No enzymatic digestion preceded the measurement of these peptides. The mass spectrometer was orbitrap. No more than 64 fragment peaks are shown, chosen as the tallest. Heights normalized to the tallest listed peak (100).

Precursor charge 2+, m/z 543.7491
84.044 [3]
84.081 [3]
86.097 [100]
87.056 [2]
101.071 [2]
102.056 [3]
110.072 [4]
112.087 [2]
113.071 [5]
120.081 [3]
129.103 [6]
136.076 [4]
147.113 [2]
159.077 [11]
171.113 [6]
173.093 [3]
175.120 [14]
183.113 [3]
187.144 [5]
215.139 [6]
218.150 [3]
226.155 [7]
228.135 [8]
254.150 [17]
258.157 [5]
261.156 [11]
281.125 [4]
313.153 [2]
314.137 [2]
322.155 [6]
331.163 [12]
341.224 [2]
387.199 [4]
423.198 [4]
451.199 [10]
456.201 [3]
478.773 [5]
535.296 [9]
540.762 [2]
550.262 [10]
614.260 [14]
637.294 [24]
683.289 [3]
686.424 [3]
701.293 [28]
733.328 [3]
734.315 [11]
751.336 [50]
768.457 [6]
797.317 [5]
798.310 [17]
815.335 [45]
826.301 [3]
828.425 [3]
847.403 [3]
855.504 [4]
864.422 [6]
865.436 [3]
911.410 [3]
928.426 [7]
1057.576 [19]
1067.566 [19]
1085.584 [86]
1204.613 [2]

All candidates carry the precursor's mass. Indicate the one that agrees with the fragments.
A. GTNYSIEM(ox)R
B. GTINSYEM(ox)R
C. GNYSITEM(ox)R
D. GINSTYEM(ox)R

GTINSYEM(ox)R, candidate B. b and y ions matched to peaks: 5 for A, 8 for B, 3 for C and 5 for D.

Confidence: strong, 85%
Not ruled out: GTLNSYEM(ox)R - very weak, 15%
Matched peaks, taking the likeliest candidate:
Imm-E-H2O	84.044
Imm-L/I	86.097
Imm-N	87.056
Imm-E	102.056
Imm-R-NH3	112.087
Imm-Y	136.076
b2	159.077
y1	175.120
internal TI-CO	187.144
internal TI	215.139
internal IN	228.135
b3-H2O	254.150
y2-CH4SO	258.157
y2	322.155
y3-CH4SO	387.199
y3	451.199
y4-CH4SO	550.262
y4	614.260
y5-CH4SO	637.294
y5-H2O	683.289
y5	701.293
y6-CH4SO	751.336
y6-NH3	798.310
y6	815.335
y7-CH4SO	864.422
y7	928.426